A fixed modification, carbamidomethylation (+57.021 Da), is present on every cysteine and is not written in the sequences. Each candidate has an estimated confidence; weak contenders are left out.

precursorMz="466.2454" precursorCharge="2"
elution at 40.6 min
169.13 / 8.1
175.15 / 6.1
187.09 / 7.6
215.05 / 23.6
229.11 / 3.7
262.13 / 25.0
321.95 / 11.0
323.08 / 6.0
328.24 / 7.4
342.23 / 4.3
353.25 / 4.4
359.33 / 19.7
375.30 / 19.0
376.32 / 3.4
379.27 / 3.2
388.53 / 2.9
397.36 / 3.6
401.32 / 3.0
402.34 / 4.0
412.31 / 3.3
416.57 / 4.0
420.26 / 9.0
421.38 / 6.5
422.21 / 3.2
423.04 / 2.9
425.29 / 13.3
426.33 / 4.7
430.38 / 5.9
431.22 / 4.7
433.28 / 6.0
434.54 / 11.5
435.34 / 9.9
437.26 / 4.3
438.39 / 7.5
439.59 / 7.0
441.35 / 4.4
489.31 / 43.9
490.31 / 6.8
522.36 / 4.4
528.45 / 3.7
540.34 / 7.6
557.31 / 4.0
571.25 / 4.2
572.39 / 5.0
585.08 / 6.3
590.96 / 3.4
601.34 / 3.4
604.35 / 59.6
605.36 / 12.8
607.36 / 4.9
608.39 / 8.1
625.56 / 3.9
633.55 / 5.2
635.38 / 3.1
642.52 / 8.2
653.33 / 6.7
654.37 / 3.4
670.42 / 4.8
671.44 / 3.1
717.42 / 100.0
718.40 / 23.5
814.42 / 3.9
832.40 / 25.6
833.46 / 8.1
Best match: VDLDNLSR (confident)
PTMs: none | Chemical formula: C38H66N12O15 | Theoretical neutral mass: 930.4771 Da | Explained intensity: 68% | Bond coverage: 7 of 7 | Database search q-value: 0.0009 | From protein: Uncharacterized protein (TCDM_02558, V5BLI8) | Observed mass: 930.476 Da | Order not shown by the fragments: none
Peak assignments: [(175.15, "y1"), (187.09, "a2"), (215.05, "b2"), (262.13, "y2"), (328.24, "b3"), (359.33, "y6²⁺"), (375.30, "y3"), (376.32, "y3 iso1"), (425.29, "b4-H2O"), (426.33, "b4-H2O iso1"), (489.31, "y4"), (490.31, "y4 iso1"), (540.34, "b5-NH3"), (557.31, "b5"), (604.35, "y5"), (605.36, "y5 iso1"), (653.33, "b6-NH3"), (654.37, "b6-NH3 iso1"), (670.42, "b6"), (717.42, "y6"), (718.40, "y6 iso1"), (814.42, "y7-H2O"), (832.40, "y7"), (833.46, "y7 iso1")]

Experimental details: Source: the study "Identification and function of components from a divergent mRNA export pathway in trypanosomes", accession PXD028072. Sample organism: Trypanosoma cruzi Dm28c. Proteins were proteolysed with trypsin. Spectrometer: LTQ Orbitrap XL ETD. Fragments were measured at unit resolution, so match them within 0.5 m/z.